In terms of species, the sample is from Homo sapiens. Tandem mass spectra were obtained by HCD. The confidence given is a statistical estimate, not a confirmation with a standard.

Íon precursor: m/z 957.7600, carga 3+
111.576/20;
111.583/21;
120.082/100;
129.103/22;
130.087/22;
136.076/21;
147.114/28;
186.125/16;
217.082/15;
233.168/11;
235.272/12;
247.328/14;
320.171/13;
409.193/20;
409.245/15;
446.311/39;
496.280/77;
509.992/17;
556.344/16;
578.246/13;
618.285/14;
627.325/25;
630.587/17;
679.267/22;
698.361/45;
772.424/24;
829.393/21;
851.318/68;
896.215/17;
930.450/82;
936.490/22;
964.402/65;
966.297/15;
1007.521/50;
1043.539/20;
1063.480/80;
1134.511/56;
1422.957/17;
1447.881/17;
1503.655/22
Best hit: YRDEDGDLVAFSSDEELTMAMSYVK
Match probability: 0.90
PTMs: none; Chemical formula: C123H187N29O46S2; Precursor error: -1.6 ppm; Protein match: Sequestosome-1 (SQSTM1, Q13501); Location: 67-91; Neutral mass: 2870.258 Da
Peak identities:
120.08: imm. F
129.10: y1-H2O
130.09: y1-NH3
136.08: imm. Y
147.11: y1
320.17: b2
409.25: y3
496.28: y4
627.33: y5
679.27: b5
698.36: y6
829.39: y7
851.32: b7
930.45: y8
964.40: b8
1043.54: y9
1063.48: b9
1134.51: b10
1503.66: y13